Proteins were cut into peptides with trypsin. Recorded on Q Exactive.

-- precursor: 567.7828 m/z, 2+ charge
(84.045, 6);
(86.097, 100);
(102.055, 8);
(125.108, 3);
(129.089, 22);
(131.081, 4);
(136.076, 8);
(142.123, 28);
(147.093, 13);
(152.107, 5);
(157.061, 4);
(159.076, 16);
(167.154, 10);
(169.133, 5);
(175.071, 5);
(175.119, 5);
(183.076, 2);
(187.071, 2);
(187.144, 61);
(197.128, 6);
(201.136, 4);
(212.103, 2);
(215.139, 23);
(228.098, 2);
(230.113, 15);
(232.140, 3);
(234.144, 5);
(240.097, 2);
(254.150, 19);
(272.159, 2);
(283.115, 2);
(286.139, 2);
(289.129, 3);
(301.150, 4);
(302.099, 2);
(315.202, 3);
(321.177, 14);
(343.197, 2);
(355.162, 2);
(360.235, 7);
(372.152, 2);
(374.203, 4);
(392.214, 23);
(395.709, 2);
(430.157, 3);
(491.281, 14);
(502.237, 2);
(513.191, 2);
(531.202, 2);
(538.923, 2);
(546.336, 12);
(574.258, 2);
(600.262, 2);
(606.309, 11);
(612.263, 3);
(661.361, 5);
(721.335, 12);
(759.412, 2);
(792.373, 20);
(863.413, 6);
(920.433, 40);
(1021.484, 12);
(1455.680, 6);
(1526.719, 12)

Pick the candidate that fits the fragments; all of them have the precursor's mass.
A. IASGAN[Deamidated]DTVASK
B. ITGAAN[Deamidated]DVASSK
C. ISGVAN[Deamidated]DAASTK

The peptide is ITGAAN[Deamidated]DVASSK (B). The matched b and y ions number 4 for A, 13 for B and 1 for C.

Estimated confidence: 90%
Marked peaks: 234.14 (y2); 321.18 (y3); 392.21 (y4); 491.28 (y5); 606.31 (y6); 721.34 (y7); 792.37 (y8); 863.41 (y9); 920.43 (y10); 1021.48 (y11); 215.14 (b2); 272.16 (b3); 343.20 (b4); 374.20 (y4-H2O); 502.24 (y11-H2O^2); 197.13 (b2-H2O); 254.15 (b3-H2O); 187.14 (a2); 315.20 (a4); 131.08 (internal TG-CO); 157.06 (internal SS-H2O); 159.08 (internal TG); 175.07 (internal SS); 187.07 (internal AN[Deamidated]); 212.10 (internal TGA-H2O); 230.11 (internal TGA); 286.14 (internal DVA); 301.15 (internal TGAA); 302.10 (internal AN[Deamidated]D); 86.10 (imm L/I)